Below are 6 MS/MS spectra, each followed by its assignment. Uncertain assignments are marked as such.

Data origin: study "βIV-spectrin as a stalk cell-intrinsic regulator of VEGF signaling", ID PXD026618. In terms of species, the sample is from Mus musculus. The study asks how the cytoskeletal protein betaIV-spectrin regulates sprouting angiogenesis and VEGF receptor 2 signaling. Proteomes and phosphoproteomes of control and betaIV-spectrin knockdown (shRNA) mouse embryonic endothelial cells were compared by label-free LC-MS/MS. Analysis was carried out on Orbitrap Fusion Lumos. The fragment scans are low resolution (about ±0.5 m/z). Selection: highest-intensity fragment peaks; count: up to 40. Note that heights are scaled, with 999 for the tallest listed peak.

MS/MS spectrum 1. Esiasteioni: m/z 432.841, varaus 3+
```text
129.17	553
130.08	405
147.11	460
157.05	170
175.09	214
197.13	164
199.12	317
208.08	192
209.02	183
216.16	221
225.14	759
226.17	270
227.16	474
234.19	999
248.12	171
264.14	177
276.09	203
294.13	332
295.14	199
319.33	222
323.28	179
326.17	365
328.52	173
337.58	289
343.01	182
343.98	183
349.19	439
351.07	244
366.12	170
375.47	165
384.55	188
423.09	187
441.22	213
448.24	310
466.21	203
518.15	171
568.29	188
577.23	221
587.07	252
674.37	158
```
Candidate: SHSGSS(+79.97)PEVDSK
Estimated confidence: tentative, 50%
Competing matches: SHSGS(+79.97)SPEVDSK (doubtful, 25%); SHS(+79.97)GSSPEVDSK (doubtful, 20%)
Localization is not certain.
Taxon: Mus musculus
Assignments (best match):
mz,ion
147.11,y1
234.19,y2
349.19,y3
175.09,y3^2
448.24,y4
577.23,y5
674.37,y6
337.58,y6^2
225.14,b2
129.17,y1-H2O
216.16,y2-H2O
294.13,b3-H2O
197.13,a2

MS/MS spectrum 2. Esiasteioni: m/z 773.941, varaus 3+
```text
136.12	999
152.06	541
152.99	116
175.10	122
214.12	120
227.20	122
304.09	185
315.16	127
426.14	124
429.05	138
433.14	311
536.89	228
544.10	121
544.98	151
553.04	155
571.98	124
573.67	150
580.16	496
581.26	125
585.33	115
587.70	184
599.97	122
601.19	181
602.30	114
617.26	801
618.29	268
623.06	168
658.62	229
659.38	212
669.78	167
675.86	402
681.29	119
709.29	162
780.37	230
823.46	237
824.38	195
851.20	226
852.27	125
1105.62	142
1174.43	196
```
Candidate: RFPTDYAS(+79.97)T(+79.97)S(+79.97)EDEFGSNR picked at isotope +1
Estimated confidence: confident, 98%
Competing matches: nothing close
Formula: C88H130N25O43P3
Matched intensity: 44%
Cleavages seen: 9 of 17
Taxon: Mus musculus
Assignments:
mz,ion
175.10,y1
433.14,y4
580.16,y5
709.29,y6
304.09,b2
617.26,b5
780.37,b6
426.14,b7^2
599.97,b9^2
136.12,imm(Y)
581.26,y5 M+1
618.29,b5 M+1

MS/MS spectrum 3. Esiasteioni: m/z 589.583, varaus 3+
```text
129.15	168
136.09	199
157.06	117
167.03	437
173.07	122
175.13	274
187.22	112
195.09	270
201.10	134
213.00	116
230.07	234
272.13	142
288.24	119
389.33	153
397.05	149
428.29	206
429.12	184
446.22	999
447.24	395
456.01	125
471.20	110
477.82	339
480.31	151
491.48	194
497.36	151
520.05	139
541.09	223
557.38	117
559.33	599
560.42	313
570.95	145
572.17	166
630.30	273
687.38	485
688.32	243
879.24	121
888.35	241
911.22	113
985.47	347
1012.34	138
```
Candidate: KESS(+79.97)NTDS(+79.97)AGALGTLR
Estimated confidence: doubtful, 20%
Competing matches: KES(+79.97)S(+79.97)NTDSAGALGTLR (doubtful, 20%); KES(+79.97)SNTDS(+79.97)AGALGTLR (doubtful, 15%); KESS(+79.97)NT(+79.97)DSAGALGTLR (doubtful, 15%)
Localization is not certain.
Assignments (best match):
mz,ion
175.13,y1
288.24,y2
389.33,y3
195.09,y3^2
446.22,y4
559.33,y5
630.30,y6
687.38,y7
173.07,b3^2
541.09,b9^2
157.06,y1-H2O
428.29,y4-H2O
911.22,b8-H3PO4
230.07,a2
447.24,y4 M+1
688.32,y7 M+1

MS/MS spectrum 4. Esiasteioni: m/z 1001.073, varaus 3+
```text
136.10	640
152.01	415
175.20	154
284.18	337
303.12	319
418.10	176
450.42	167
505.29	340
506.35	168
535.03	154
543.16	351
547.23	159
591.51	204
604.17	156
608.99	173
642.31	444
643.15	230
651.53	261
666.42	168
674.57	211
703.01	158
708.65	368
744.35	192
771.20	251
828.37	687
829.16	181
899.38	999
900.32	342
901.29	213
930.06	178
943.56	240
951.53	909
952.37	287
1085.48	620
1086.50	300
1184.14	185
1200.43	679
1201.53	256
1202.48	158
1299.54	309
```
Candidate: unknown

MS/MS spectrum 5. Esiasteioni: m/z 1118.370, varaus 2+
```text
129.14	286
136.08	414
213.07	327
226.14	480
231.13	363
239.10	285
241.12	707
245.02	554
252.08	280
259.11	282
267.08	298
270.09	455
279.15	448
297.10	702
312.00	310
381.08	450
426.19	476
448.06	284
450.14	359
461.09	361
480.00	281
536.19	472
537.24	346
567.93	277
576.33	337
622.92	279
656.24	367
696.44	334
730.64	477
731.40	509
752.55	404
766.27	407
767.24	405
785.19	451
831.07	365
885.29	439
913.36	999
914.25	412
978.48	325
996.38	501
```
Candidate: unidentified

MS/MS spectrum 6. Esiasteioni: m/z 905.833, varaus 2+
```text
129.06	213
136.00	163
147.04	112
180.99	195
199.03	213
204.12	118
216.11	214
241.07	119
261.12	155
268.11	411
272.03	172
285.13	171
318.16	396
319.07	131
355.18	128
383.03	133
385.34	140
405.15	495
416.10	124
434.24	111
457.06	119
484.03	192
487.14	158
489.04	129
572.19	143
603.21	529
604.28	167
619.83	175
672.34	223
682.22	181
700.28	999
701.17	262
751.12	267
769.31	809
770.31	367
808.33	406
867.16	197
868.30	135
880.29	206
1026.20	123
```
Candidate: unknown